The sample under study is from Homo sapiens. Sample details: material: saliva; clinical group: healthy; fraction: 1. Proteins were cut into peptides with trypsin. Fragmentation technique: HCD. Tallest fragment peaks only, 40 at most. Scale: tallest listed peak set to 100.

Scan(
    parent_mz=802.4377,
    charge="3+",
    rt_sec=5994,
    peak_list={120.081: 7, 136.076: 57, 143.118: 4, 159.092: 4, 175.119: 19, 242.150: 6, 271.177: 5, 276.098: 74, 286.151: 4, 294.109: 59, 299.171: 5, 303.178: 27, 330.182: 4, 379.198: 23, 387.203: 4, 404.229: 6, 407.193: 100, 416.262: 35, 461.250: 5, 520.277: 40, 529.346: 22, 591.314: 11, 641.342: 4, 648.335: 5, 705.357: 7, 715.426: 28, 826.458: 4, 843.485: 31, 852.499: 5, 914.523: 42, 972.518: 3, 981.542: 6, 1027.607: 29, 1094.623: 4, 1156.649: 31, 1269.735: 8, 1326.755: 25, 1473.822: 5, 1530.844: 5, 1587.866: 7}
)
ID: [Carbamyl]-SYIIAGGLGGFGLELAQWLIQR [99%]
Mods: carbamylation on the N-terminus
Theoretical neutral mass: 2404.2903 Da
Mass error: +0.4 ppm
Matched intensity: 93%
Source protein: Fatty acid synthase (FASN, P49327)
Location: 1886-1907
Taxon: Homo sapiens
Measured neutral mass: 2404.291 Da
Order not shown by the fragments: S1-Y2
Ion assignments: imm. F = 120.081, imm. Y = 136.076, imm. W = 159.092, y1 = 175.119, int(IQ) = 242.150, b2-H2O = 276.098, y2-NH3 = 286.151, b2 = 294.109, int(IAGG) = 299.171, y2 = 303.178, a3 = 379.198, b3 = 407.193, y3 = 416.262, b4 = 520.277, y4 = 529.346, b5 = 591.314, b6 = 648.335, b7 = 705.357, y5 = 715.426, y6-NH3 = 826.458, y6 = 843.485, y7 = 914.523, y8 = 1027.607, y9 = 1156.649, y10 = 1269.735, y11 = 1326.755, y12 = 1473.822, y13 = 1530.844, y14 = 1587.866